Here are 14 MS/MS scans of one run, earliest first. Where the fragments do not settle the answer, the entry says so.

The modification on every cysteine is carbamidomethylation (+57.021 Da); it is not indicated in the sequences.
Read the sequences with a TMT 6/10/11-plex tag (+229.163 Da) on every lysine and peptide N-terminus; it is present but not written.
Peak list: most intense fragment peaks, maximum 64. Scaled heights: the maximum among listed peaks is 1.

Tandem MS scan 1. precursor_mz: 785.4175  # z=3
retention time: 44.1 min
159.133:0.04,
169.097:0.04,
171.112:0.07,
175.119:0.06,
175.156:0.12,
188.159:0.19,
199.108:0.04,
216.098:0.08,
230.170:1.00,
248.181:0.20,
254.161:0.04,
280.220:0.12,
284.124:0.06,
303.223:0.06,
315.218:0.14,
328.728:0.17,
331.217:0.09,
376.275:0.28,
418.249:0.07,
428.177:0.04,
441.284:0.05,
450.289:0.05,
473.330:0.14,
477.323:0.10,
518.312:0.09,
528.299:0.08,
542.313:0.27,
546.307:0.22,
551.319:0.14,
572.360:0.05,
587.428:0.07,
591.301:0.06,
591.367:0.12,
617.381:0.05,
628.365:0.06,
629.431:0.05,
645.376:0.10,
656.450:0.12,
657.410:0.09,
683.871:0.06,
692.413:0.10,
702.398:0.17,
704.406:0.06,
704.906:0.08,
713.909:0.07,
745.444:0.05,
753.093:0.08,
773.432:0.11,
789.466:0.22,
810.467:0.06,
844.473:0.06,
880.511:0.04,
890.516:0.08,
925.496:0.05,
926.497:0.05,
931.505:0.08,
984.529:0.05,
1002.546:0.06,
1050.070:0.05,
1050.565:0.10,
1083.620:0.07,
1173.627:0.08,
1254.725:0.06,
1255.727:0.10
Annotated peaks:
mz,ion
376.275,y_1+ +K
477.323,y_2+ +T
591.367,y_3+ +N
692.413,y_4+ +T
789.466,y_5+ +P
890.516,y_6+ +T
1173.627,y_9+ +PAD
587.428,b_1+ +K
591.301,b_6++
656.450,b_2-H3PO4+
328.728,b_2-H3PO4++
441.284,b_4-H3PO4++
1083.620,b_6-H3PO4+
542.313,b_6-H3PO4++
683.871,b_9-H3PO4++
284.124,int DPA
428.177,int PQSD
230.170,tag ion
Rank 1: KS[+79.9663]PQSDPADTPTNTK, probability 99%

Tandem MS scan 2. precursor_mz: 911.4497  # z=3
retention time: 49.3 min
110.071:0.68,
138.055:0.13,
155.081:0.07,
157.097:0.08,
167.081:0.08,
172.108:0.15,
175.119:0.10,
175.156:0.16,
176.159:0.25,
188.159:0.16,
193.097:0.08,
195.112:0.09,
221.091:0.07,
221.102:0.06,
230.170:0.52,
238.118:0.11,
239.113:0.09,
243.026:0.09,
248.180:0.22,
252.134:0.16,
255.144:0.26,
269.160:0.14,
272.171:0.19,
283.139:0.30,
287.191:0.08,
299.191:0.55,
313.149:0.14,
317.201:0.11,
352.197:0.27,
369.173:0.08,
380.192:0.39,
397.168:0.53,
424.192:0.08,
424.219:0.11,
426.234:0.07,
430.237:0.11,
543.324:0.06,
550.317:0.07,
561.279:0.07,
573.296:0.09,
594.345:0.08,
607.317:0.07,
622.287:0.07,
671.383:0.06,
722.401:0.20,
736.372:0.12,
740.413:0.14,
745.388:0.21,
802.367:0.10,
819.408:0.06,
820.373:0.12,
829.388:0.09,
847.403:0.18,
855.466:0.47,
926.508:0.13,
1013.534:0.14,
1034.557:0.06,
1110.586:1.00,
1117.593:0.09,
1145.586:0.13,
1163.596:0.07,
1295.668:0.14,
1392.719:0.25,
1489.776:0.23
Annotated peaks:
mz,ion
175.119,y_1+ +R
272.171,y_2+ +P
172.108,y_3++ +A
430.237,y_4+ +S
543.324,y_5+ +L
671.383,y_6+ +Q
855.466,y_8+ +PS
926.508,y_9+ +A
1013.534,y_10+ +S
1110.586,y_11+ +P
1295.668,y_13+ +GQ
1392.719,y_14+ +P
1489.776,y_15+ +P
745.388,y_15++
397.168,b_1+ +S[+79.9663]
820.373,b_5+
622.287,b_9++
255.144,y_2-NH3+
594.345,b_4-H3PO4+
722.401,b_5-H3PO4+
802.367,b_5-H2O+
1145.586,b_9-H3PO4+
573.296,b_9-H3PO4++
369.173,a_1+
155.081,int PG
195.112,int PP
221.102,int HT-H2O
239.113,int HT
252.134,int PPG
283.139,int GQP
313.149,int QPS
380.192,int GQPP
424.192,int QHTG
424.219,int PPTQ
426.234,int PSQL
561.279,int PPTQH
110.071,imm. H
230.170,tag ion
Rank 1: S[+79.9663]PPTQHTGQPPGQPSAPSQLSAPR, probability 98%

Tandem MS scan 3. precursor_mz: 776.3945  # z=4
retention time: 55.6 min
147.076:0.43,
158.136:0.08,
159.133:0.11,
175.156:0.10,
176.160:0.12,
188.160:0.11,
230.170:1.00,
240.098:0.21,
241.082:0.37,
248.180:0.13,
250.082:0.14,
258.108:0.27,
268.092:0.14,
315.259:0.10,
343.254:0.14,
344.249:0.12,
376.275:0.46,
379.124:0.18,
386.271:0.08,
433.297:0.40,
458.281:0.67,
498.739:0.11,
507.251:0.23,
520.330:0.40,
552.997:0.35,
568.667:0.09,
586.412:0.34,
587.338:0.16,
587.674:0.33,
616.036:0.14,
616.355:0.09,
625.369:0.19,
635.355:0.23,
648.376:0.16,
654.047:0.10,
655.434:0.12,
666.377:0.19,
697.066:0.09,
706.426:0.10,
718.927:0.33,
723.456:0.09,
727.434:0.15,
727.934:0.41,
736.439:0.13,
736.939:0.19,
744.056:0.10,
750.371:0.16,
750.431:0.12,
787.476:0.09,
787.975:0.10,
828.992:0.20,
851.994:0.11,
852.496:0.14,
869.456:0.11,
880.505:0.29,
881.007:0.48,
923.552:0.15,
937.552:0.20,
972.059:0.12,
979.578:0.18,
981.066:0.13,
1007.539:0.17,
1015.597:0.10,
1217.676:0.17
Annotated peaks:
mz,ion
376.275,y_1+ +K
433.297,y_2+ +G
520.330,y_3+ +S
635.355,y_4+ +D
828.992,b_8++
552.997,b_8+++
230.170,tag ion
Rank 1: EEKPKIEDVGS[+79.9663]DEEDDSGK, probability 90%

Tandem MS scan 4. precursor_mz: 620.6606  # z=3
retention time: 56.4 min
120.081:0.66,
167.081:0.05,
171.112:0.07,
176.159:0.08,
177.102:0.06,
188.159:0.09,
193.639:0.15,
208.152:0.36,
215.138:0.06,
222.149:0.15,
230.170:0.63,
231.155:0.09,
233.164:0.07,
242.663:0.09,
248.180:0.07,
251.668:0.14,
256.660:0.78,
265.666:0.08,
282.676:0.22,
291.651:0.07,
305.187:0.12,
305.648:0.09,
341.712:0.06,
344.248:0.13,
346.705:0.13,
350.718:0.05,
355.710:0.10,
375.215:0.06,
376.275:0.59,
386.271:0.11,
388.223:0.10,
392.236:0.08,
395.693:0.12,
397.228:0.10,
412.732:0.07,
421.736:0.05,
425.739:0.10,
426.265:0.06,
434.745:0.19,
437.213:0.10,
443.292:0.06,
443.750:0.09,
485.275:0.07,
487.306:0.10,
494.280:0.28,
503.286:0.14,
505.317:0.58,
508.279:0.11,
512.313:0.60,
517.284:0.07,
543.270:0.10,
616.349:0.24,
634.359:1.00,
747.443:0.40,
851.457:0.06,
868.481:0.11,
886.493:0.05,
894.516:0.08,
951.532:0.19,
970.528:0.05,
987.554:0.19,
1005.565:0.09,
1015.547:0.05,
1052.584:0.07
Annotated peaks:
mz,ion
376.275,y_1+ +K
505.317,y_2+ +Q[+0.9840]
634.359,y_3+ +E
747.443,y_4+ +I
894.516,y_5+ +F
951.532,y_6+ +G
1052.584,y_7+ +T
386.271,b_1+ +R
193.639,b_1++
443.292,b_2+ +G
222.149,b_2++
265.666,b_3++ +S
487.306,y_2-H2O+
616.349,y_3-H2O+
426.265,b_2-NH3+
512.313,b_3-H2O+
256.660,b_3-H2O++
305.187,b_4-H2O++
355.710,b_5-H3PO4++
395.693,b_5-H2O++
868.481,b_7-H3PO4+
434.745,b_7-H3PO4++
1015.547,b_8-H3PO4+
508.279,b_8-H3PO4++
120.081,imm. F
230.170,tag ion
Rank 1: RGSPT[+79.9663]TGFIEQ[+0.9840]K, probability 65%

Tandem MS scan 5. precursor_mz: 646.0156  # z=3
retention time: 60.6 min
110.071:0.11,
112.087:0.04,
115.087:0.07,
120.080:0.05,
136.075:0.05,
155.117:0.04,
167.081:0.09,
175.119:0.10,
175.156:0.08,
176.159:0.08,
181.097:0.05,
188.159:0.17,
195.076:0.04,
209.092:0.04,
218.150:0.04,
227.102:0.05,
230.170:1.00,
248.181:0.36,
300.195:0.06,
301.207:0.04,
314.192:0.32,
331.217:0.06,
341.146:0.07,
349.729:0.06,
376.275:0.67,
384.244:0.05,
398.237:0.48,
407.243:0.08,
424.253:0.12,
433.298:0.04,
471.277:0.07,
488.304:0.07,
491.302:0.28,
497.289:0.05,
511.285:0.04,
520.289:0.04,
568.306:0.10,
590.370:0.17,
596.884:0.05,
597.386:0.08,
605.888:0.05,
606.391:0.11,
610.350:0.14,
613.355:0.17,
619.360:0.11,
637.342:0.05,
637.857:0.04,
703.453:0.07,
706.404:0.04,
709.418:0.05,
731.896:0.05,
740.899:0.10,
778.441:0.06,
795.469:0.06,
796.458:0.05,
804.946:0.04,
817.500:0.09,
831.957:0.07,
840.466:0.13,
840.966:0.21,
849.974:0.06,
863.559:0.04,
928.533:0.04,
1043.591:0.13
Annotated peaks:
mz,ion
376.275,y_1+ +K
491.302,y_2+ +D
590.370,y_3+ +V
703.453,y_4+ +L
817.500,y_5+ +N
1043.591,y_7+ +PE
384.244,b_2+ +PG
471.277,b_3+ +S
314.192,b_4++ +R
928.533,y_6-H2O+
610.350,b_4-NH3+
709.418,b_5-NH3+
795.469,b_6-H3PO4+
398.237,b_6-H3PO4++
511.285,b_8-H3PO4++
568.306,b_9-H3PO4++
731.896,b_12-H3PO4++
613.355,prec-H3PO4+++
209.092,int PE-H2O
227.102,int PE
341.146,int PEN
112.087,imm. R-NH3
230.170,tag ion
Rank 1: PGSRVS[+79.9663]PENLVDK, probability 99%

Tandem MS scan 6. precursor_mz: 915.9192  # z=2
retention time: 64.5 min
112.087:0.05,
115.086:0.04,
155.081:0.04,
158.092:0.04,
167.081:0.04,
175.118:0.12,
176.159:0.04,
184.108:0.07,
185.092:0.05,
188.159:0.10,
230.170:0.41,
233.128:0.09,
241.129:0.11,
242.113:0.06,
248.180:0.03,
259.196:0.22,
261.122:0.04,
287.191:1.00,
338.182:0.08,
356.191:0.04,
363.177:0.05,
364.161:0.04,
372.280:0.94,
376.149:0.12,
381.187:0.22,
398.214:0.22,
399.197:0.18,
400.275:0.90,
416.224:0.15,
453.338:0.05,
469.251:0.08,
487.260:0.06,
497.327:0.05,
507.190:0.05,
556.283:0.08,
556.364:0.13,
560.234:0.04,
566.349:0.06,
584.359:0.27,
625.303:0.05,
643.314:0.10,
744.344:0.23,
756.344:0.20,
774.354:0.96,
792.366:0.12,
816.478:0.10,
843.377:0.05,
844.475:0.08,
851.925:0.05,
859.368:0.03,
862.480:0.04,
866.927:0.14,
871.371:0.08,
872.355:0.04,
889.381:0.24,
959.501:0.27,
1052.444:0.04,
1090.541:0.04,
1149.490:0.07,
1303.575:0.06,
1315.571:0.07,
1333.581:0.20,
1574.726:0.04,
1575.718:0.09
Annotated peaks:
mz,ion
175.118,y_1+ +R
416.224,y_4+ +PGS
487.260,y_5+ +A
287.191,b_1+ +G
400.275,b_2+ +L
497.327,b_3+ +P
584.359,b_4+ +S
844.475,b_6+ +PY
158.092,y_1-NH3+
398.214,y_4-H2O+
399.197,y_4-NH3+
469.251,y_5-H2O+
556.283,y_6-H3PO4+
643.314,y_7-H3PO4+
774.354,y_8-H3PO4+
566.349,b_4-H2O+
259.196,a_1+
372.280,a_2+
556.364,a_4+
816.478,a_6+
155.081,int PG
167.081,int PS-H2O
185.092,int PS
233.128,int PY-CO
242.113,int PGS
261.122,int PY
112.087,imm. R-NH3
230.170,tag ion
Rank 1: GLPSPYNMSS[+79.9663]APGSR with an M+1 precursor, probability 80%; else GLPSPYNMS[+79.9663]SAPGSR with an M+1 precursor, probability 5%
Same sequence; the site is what is uncertain.

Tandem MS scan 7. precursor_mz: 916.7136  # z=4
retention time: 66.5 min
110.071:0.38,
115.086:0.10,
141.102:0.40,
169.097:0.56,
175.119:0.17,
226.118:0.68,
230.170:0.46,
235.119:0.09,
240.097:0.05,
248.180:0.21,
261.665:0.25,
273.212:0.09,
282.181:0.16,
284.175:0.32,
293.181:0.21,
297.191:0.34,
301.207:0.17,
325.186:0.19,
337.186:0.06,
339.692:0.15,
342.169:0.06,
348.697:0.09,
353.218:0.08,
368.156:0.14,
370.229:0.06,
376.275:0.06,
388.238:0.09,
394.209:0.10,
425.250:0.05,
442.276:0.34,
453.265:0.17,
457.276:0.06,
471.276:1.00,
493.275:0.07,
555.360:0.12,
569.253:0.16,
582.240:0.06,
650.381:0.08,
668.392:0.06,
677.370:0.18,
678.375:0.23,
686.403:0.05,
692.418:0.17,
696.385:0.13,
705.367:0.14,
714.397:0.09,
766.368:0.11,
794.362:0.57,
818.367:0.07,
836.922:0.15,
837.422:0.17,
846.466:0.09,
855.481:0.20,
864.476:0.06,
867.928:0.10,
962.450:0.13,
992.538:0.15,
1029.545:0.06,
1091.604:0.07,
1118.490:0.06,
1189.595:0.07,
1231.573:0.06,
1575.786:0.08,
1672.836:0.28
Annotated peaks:
mz,ion
175.119,y_1+ +R
442.276,y_4+ +PVA
555.360,y_5+ +L
692.418,y_6+ +H
855.481,y_7+ +Y
992.538,y_8+ +H
1091.604,y_9+ +V
1575.786,y_13+
1672.836,y_14+ +P
836.922,y_14++
301.207,b_1+ +A
388.238,b_2+ +S
569.253,b_3+ +T[+79.9663]
794.362,b_5+ +PQ
962.450,b_7+ +PA
425.250,y_4-NH3+
370.229,b_2-H2O+
471.276,b_3-H3PO4+
696.385,b_5-H3PO4+
864.476,b_7-H3PO4+
273.212,a_1+
766.368,a_5+
141.102,int PA-CO
169.097,int PA
226.118,int PQ
235.119,int HP
282.181,int PAL
325.186,int PAGV
337.186,int PAPA
353.218,int PALA
394.209,int PQPA
493.275,int PAPAGV
582.240,int PPEEE
110.071,imm. H
230.170,tag ion
837.422,y_14++ iso1
Rank 1: AST[+79.9663]PQPAPAGVPALASQHPPEEEVHYHLPVAR with an M+1 precursor, probability 65%; else AST[+79.9663]PQPAPAGVPALASQ[+0.9840]HPPEEEVHYHLPVAR, probability 20%
A deamidated peptide is hard to tell from a heavier isotope of the unmodified one.

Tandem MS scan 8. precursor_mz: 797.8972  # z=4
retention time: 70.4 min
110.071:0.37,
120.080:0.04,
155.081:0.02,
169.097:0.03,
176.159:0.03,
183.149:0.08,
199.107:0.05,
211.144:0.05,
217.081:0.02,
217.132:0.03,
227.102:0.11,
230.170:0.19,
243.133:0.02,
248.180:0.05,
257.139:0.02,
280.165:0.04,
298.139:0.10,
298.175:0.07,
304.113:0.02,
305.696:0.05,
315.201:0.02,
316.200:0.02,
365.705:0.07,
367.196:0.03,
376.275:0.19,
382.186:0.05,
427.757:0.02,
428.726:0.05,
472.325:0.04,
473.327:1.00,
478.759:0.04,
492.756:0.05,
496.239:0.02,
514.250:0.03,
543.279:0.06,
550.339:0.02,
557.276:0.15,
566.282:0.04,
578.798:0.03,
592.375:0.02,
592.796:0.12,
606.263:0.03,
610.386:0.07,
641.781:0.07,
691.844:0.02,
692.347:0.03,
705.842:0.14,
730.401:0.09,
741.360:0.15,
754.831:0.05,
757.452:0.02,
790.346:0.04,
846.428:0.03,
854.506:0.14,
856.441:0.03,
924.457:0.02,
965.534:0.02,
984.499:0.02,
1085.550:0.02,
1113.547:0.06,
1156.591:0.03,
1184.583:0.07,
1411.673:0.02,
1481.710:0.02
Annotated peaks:
mz,ion
376.275,y_1+ +K
473.327,y_2+ +P
610.386,y_3+ +H
305.696,y_3++
757.452,y_4+ +F
854.506,y_5+ +P
427.757,y_5++
730.401,b_4+
365.705,b_4++
606.263,b_8++
641.781,b_9++ +A
754.831,b_11++ +PE
790.346,b_12++ +A
592.375,y_3-H2O+
965.534,y_6-H2O+
856.441,b_6-H3PO4+
428.726,b_6-H3PO4++
984.499,b_7-H3PO4+
492.756,b_7-H3PO4++
1113.547,b_8-H3PO4+
557.276,b_8-H3PO4++
1184.583,b_9-H3PO4+
592.796,b_9-H3PO4++
705.842,b_11-H3PO4++
1481.710,b_12-H3PO4+
741.360,b_12-H3PO4++
846.428,b_14-H3PO4++
169.097,int AP
183.149,int PL-CO
199.107,int PE-CO
211.144,int PL
217.081,int SE
227.102,int PE
243.133,int EL
280.165,int PLS-H2O
298.139,int EAP
298.175,int PLS
304.113,int SSE
382.186,int PFH
514.250,int PLSSE
110.071,imm. H
120.080,imm. F
230.170,tag ion
Rank 1: TRQDGS[+79.9663]QEAPEAPLSSELEPFHPK, probability 98%

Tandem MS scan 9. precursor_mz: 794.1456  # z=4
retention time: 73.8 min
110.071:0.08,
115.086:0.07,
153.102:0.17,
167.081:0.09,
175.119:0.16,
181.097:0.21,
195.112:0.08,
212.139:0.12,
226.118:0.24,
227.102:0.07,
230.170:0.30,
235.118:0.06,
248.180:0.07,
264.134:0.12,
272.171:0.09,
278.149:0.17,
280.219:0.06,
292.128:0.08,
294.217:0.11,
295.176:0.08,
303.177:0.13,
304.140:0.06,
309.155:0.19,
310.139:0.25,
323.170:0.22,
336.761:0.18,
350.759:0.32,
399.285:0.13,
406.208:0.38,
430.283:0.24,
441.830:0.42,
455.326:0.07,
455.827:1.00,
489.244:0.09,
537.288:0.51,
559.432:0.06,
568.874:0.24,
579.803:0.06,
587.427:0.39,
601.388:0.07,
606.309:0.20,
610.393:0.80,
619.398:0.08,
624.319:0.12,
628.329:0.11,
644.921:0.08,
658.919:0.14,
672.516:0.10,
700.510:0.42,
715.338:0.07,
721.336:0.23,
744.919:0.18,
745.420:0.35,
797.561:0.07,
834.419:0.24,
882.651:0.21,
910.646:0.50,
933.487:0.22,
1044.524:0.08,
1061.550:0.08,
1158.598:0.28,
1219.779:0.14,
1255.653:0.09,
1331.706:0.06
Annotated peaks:
mz,ion
175.119,y_1+ +R
303.177,y_2+ +Q
537.288,y_4+ +PH
587.427,b_1+ +K
294.217,b_1++
700.510,b_2+ +I
350.759,b_2++
797.561,b_3+ +P
399.285,b_3++
910.646,b_4+ +I
455.827,b_4++
568.874,b_6++ +PE
606.309,y_5-H3PO4+
721.336,y_6-H3PO4+
834.419,y_7-H3PO4+
933.487,y_8-H3PO4+
1061.550,y_9-H3PO4+
1158.598,y_10-H3PO4+
579.803,y_10-H3PO4++
1255.653,y_11-H3PO4+
628.329,y_11-H3PO4++
1219.779,b_7-H3PO4+
610.393,b_7-H3PO4++
658.919,b_8-H3PO4++
559.432,a_1+
672.516,a_2+
882.651,a_4+
195.112,int PP
226.118,int PQ
227.102,int PE
235.118,int PH
323.170,int PPQ
110.071,imm. H
230.170,tag ion
Rank 1: KIPIPET[+79.9663]PPQT[+79.9663]PPQVLDS[+79.9663]PHQR, probability 99%

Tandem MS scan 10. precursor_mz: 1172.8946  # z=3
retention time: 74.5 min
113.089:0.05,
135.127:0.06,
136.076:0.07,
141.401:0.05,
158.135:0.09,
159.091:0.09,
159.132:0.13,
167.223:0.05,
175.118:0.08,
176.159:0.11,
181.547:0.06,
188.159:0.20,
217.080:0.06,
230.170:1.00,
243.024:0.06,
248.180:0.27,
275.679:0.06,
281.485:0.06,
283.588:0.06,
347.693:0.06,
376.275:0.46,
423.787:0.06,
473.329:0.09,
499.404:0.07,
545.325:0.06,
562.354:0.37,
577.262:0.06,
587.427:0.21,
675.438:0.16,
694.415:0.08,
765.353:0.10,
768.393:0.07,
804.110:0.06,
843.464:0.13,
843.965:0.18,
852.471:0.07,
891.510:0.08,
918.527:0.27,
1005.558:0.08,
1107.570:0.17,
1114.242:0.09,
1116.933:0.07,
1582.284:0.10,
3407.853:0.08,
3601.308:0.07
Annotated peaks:
mz,ion
376.275,y_1+ +K
562.354,y_2+ +W
675.438,y_3+ +L
891.510,y_5+ +SE
587.427,b_1+ +K
918.527,b_4+ +SED
1005.558,b_5+ +S
694.415,b_8++ +LLR
545.325,y_2-NH3+
843.464,b_11-H3PO4++
159.091,imm. W
230.170,tag ion
843.965,b_11-H3PO4++ iso1
Rank 1: KSEDSLLRNS[+79.9663]DEEES[+79.9663]ASESELWK with an M+1 precursor, probability 75%; else KSEDSLLRNS[+79.9663]DEEESAS[+79.9663]ESELWK with an M+1 precursor, probability 5%
Same sequence; the site is what is uncertain.

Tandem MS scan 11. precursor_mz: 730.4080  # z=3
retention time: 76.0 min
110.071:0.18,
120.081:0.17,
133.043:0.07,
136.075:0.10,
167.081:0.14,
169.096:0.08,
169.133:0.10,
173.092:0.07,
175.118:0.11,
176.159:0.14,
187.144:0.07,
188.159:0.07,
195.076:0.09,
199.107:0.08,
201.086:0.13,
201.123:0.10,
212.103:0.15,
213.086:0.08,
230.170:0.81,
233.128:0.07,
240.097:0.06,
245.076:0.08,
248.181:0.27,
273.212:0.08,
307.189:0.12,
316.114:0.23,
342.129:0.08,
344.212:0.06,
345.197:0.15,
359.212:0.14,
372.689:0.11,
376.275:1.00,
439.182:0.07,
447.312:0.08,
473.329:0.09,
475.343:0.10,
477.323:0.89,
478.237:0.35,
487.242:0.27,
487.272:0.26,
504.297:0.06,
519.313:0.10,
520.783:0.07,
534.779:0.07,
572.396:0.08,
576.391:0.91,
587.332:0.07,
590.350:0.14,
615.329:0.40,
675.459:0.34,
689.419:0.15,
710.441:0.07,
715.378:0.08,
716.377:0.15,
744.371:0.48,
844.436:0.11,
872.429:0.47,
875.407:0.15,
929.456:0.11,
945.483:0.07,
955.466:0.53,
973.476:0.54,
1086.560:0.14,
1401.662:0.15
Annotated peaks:
mz,ion
376.275,y_1+ +K
477.323,y_2+ +T
576.391,y_3+ +V
675.459,y_4+ +V
359.212,b_1+ +E
487.272,b_2+ +Q
615.329,b_3+ +Q
744.371,b_4+ +E
872.429,b_5+ +Q
973.476,b_6+ +T
1086.560,b_7+ +I
1401.662,b_10+ +AED
955.466,b_6-H2O+
587.332,a_3+
716.377,a_4+
844.436,a_5+
945.483,a_6+
173.092,int AE-CO
201.086,int AE
201.123,int VT
245.076,int ED
316.114,int AED
230.170,tag ion
Rank 1: EQQEQTIAEDLVVTK, probability 99%

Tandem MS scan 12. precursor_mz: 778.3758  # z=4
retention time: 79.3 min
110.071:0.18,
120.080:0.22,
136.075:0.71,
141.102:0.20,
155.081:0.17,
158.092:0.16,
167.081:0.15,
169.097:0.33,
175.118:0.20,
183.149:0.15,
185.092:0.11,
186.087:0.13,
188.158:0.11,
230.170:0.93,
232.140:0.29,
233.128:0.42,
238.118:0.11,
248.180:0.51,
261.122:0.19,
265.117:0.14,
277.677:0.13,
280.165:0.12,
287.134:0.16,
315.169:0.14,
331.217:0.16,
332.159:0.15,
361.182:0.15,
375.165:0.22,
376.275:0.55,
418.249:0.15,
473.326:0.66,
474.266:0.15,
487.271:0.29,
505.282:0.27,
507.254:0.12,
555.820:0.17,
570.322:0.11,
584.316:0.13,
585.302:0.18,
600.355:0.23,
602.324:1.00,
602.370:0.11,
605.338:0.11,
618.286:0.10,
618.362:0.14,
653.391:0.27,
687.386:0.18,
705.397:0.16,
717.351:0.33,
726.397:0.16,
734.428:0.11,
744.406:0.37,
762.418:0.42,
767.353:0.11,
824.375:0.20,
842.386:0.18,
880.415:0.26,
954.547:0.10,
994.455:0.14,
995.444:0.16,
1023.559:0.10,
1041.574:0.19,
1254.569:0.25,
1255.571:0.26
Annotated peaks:
mz,ion
175.118,y_1+ +R
232.140,y_2+ +G
361.182,y_3+ +E
474.266,y_4+ +L
602.324,y_5+ +Q
717.351,y_6+ +N[+0.9840]
880.415,y_7+ +Y
994.455,y_8+ +N
1254.569,y_10+ +PY
331.217,b_1+ +T
418.249,b_2+ +S
505.282,b_3+ +S
618.362,b_4+ +I
705.397,b_5+ +S
762.418,b_6+ +G
158.092,y_1-NH3+
584.316,y_5-H2O+
585.302,y_5-NH3+
487.271,b_3-H2O+
600.355,b_4-H2O+
687.386,b_5-H2O+
744.406,b_6-H2O+
954.547,b_8-H2O+
1041.574,b_9-H3PO4+
141.102,int PA-CO
155.081,int GP
169.097,int PA
186.087,int GQ
233.128,int PY-CO
261.122,int PY
265.117,int YT
287.134,int TGQ
332.159,int PAY
375.165,int PYN
618.286,int PAYTGQ
136.075,imm. Y
230.170,tag ion
1255.571,y_10+ iso1
Rank 1: TSSISGPLS[+79.9663]PAYTGQVPYNYN[+0.9840]QLEGR with an M+1 precursor, probability 90%

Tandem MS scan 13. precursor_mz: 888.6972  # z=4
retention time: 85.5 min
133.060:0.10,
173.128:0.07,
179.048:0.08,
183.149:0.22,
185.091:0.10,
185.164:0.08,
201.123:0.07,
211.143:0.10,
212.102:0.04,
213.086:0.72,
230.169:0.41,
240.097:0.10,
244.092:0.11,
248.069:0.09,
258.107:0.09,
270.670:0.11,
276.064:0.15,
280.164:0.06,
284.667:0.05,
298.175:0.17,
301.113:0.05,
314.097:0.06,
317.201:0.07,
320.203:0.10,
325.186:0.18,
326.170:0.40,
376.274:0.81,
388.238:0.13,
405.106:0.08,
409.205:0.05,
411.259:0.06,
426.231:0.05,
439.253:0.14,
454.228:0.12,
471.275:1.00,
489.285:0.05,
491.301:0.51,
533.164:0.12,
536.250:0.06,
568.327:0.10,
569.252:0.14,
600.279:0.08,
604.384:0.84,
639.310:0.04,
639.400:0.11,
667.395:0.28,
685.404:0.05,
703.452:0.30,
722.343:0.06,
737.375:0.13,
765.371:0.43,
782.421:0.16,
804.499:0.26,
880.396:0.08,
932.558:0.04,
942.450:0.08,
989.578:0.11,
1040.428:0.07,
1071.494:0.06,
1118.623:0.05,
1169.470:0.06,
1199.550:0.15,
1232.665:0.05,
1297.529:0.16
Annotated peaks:
mz,ion
376.274,y_1+ +K
491.301,y_2+ +D
604.384,y_3+ +L
703.452,y_4+ +V
804.499,y_5+ +T
932.558,y_6+ +Q
989.578,y_7+ +G
1118.623,y_8+ +E
1232.665,y_9+ +N
317.201,b_1+ +S
388.238,b_2+ +A
569.252,b_3+ +T[+79.9663]
765.371,b_5+ +PV
471.275,b_3-H3PO4+
568.327,b_4-H3PO4+
667.395,b_5-H3PO4+
737.375,a_5+
173.128,int TV-CO
183.149,int PI-CO
185.091,int PD-CO
201.123,int TV
211.143,int PI
213.086,int PD
240.097,int EQ-H2O
244.092,int NE
258.107,int EQ
301.113,int NEG
325.186,int PIN
326.170,int PDI
426.231,int TPIN
439.253,int PDIL
454.228,int QPDI
639.310,int PINEGQ
230.169,tag ion
Rank 1: SAT[+79.9663]PVNCEQPDILVSSTPINEGQTVLDK with an M+1 precursor, probability 95%

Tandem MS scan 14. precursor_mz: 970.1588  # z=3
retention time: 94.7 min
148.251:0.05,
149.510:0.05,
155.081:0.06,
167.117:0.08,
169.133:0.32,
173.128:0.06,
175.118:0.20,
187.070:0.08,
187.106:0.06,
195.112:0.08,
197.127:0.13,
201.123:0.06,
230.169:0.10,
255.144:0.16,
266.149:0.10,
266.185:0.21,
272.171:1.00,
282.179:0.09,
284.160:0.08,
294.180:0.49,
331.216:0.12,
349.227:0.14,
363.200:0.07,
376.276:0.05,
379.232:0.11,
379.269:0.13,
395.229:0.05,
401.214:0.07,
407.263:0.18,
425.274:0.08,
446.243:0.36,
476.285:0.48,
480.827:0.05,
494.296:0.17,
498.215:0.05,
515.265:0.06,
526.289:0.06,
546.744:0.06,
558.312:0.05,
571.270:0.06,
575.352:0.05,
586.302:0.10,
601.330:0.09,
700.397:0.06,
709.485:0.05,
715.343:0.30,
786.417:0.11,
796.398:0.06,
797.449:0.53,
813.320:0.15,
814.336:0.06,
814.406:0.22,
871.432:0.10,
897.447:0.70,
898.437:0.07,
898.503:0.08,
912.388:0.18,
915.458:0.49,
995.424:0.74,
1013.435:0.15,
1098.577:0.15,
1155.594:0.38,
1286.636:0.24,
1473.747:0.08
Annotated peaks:
mz,ion
175.118,y_1+ +R
272.171,y_2+ +P
401.214,y_3+ +E
601.330,y_5+ +SI
700.397,y_6+ +V
797.449,y_7+ +P
898.503,y_8+ +T
1098.577,y_10+ +EA
1155.594,y_11+ +G
331.216,b_1+ +T
446.243,b_2+ +N[+0.9840]
255.144,y_2-NH3+
515.265,b_3-H2O+
586.302,b_4-H2O+
715.343,b_5-H2O+
814.406,b_6-H2O+
915.458,b_7-H2O+
266.149,int PVS-H2O
284.160,int PVS
294.180,int PPV
395.229,int VTPP
407.263,int PPVL
526.289,int PVSIE
230.169,tag ion
Rank 1: TN[+0.9840]SAEVTPPVLS[+79.9663]VM[+15.9949]GEATPVSIEPR with an M+1 precursor, probability 90%

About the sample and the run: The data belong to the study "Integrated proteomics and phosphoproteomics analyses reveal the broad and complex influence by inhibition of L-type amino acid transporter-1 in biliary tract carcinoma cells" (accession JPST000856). Sampled organism(s): Homo sapiens. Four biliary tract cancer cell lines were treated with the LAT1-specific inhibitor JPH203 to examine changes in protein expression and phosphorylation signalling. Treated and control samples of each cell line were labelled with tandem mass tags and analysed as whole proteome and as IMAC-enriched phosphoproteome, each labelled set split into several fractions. Sample conditions: strain: KKU-213; material: biliary tract cancer cells; extract: IMAC phosphopeptide enrichment. The digestion used trypsin. Spectrometer: Q Exactive.